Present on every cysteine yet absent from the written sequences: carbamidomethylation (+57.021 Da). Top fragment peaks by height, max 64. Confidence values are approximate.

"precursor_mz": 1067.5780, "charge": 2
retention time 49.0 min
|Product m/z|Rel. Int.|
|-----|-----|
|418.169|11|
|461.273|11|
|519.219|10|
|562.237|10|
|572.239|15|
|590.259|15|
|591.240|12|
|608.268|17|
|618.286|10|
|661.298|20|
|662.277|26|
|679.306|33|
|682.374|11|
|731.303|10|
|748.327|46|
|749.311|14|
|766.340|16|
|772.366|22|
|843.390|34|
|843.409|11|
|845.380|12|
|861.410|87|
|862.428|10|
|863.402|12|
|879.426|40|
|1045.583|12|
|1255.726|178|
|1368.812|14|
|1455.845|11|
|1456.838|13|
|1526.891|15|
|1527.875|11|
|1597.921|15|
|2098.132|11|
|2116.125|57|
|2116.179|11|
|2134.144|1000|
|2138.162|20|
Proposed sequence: YGNTTAASIPIALSEAIEKGK (very likely, 90%)
Theoretical neutral mass: 2133.1317 Da
Precursor mass error: +4.5 ppm
Share of listed intensity explained: 86%
Bond coverage: 7 of 20
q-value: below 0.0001
Precursor neutral mass: 2133.141 Da
Residues whose order the peaks leave open: Y1-T5, P10-I11, A12-I17, E18-K21
Ions assigned: 461.273 [y4]; 1045.583 [y10]; 1255.726 [y12 +PI]; 1368.812 [y13 +I]; 1455.845 [y14 +S]; 1526.891 [y15 +A]; 1597.921 [y16 +A]; 608.268 [b6]; 679.306 [b7 +A]; 766.340 [b8 +S]; 879.426 [b9 +I]; 418.169 [b4-H2O]; 519.219 [b5-H2O]; 590.259 [b6-H2O]; 591.240 [b6-NH3]; 661.298 [b7-H2O]; 662.277 [b7-NH3]; 748.327 [b8-H2O]; 749.311 [b8-NH3]; 861.410 [b9-H2O]; 2134.144 [precursor]; 1456.838 [y14 M+1]

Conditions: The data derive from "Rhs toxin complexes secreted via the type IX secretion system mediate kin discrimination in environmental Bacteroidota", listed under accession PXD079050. The sample was obtained from Chryseobacterium nematophagum. enzyme=trypsin. Data acquired on timsTOF HT.